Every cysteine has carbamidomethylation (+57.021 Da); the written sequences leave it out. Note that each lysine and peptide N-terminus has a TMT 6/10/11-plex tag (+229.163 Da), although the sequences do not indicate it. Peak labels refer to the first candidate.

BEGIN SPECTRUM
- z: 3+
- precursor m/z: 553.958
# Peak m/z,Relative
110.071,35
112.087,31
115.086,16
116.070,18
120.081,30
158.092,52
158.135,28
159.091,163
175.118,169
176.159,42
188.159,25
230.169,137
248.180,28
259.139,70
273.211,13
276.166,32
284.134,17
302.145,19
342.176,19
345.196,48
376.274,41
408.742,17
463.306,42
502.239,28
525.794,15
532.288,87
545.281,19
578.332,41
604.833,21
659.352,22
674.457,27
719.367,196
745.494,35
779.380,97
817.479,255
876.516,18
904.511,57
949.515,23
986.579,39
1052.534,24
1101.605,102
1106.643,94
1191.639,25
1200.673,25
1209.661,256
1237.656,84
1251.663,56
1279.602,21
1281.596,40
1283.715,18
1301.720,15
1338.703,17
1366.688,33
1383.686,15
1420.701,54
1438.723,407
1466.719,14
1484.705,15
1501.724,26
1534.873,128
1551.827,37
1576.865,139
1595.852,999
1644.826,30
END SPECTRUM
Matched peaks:
112.087 imm R-NH3
120.081 imm F
158.092 y1-NH3+
159.091 imm W
175.118 y1+
230.169 intact tag
259.139 y2-NH3+
276.166 y2+
345.196 b1+
545.281 y4-CH4SO+
674.457 a2+
779.380 y6-CH4SO+
817.479 b3+
876.516 a4+
904.511 b4+
1209.661 a6+
1237.656 b6+
1251.663 y8-CH4SO+
1366.688 b7-H2O+
Best candidate: DKDSFWM(+15.99)TR
Reliability: very strong, 99%
Other candidates: none in contention
Mods: oxidation on M7; Chemical formula: C68[13C]8H116N16[15N]2O21S; Backbone bonds with an ion: 6 of 8; Protein match: Uncharacterized protein (NEMVEDRAFT_v1g186733, A7S7W1); Species: Nematostella vectensis; Precursor neutral mass: 1658.852 Da; Order not fixed by the main ion series: K2-D3, F5-W6

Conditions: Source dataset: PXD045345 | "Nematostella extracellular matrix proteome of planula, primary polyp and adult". Sample: Nematostella vectensis. The sample: material: decellularized mesoglea (extracellular matrix). The peptides result from digestion with trypsin. Note that the instrument was Q Exactive.